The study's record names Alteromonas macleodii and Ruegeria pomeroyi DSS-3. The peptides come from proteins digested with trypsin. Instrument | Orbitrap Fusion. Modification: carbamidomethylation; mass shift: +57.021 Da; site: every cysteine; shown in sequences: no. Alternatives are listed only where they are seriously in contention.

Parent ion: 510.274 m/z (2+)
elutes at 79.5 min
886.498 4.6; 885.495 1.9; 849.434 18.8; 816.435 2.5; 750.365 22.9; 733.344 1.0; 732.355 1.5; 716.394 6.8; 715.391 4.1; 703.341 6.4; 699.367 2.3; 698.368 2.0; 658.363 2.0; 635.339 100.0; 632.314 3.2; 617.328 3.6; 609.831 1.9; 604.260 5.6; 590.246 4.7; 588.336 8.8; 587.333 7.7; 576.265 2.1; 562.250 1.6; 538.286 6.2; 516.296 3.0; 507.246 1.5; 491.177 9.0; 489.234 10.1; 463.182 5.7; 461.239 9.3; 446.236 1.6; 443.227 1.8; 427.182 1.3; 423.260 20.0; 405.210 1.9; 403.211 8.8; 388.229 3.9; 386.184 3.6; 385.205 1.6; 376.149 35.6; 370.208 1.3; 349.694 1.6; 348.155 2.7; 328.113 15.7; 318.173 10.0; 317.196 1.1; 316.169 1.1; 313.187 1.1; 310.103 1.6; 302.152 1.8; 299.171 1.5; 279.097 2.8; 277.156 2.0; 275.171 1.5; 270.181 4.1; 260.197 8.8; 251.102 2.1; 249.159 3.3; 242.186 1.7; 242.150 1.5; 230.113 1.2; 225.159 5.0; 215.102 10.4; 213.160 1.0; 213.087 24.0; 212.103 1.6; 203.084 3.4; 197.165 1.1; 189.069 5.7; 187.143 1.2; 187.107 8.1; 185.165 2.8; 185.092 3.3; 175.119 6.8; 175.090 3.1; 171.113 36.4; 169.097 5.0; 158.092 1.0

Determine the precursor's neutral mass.
1018.533 Da, the result of (m/z minus 1.00728) times 2.

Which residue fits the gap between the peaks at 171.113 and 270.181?
The separation is 99.068, consistent with valine (V) at residue mass 99.068.

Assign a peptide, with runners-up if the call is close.
GLVDPDYLK 99%

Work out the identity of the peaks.
171.113  b2
185.092  int DP-CO
185.165  int LV-CO
187.107  int VD-CO
213.087  int DP
213.160  int LV
215.102  int VD
242.186  a3
249.159  int YL-CO
251.102  int DY-CO
260.197  y2
270.181  b3
277.156  int YL
279.097  int DY
318.173  y5^2
328.113  int DPD
376.149  int PDY
385.205  b4
423.260  y3
427.182  int VDPD
489.234  int PDYL
491.177  int DPDY
538.286  y4
617.328  y5-H2O
635.339  y5
732.355  y6-H2O
733.344  y6-NH3
750.365  y6
849.434  y7
Likely also present: MGLQAIPMR, 2+, precursor 508.77. Ions: y1 175.119, b2 189.069, b3 302.152, y3 403.211, y4 516.296, y5 587.333, y6 715.391, y8 885.495